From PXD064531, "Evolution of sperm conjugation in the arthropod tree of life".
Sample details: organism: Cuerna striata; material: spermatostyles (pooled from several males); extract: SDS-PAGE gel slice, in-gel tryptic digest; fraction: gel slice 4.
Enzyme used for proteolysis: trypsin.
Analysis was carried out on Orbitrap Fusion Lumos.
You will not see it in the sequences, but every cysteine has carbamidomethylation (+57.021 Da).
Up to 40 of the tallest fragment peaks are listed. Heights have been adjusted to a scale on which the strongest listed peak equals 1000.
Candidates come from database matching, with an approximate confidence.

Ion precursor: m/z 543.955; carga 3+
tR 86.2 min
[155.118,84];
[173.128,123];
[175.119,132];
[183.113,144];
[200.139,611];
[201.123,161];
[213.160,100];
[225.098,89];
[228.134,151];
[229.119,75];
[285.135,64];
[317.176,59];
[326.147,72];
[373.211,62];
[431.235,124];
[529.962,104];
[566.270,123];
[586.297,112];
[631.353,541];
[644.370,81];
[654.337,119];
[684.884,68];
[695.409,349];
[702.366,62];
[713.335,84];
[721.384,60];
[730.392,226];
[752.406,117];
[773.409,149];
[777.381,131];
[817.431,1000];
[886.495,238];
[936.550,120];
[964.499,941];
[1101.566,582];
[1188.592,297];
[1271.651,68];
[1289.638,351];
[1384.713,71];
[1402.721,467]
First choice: NLLTSHFWSLQQR - 0.99
Molecular formula: C74H112N22O20
Calculated monoisotopic mass: 1628.8423 Da
Intensity explained: 70%
Cleavages seen: 9 of 12
Protein match: Letm1 RBD domain-containing protein (g.10864, A0A1B6FDL0)
Residues: 146-158
Precursor neutral mass: 1628.843 Da
Peaks accounted for:
SL-CO internal 173.128
y(1) 175.119
SL-H2O internal 183.113
a(2) 200.139
SL internal 201.123
SH internal 225.098
b(2) 228.134
HF internal 285.135
TSH internal 326.147
y(3) 431.235
y(5) 631.353
y(6) 817.431
y(7) 964.499
y(8) 1101.566
y(9) 1188.592
y(10) 1289.638
y(11)-H2O 1384.713
y(11) 1402.721
Probable co-eluting peptide: HVNTNFAIDLIAAVPPKPEK, charge 4, m/z 544.30; its peaks: b(5) 566.270, y(6) 695.409, b(6) 713.335, y(9) 936.550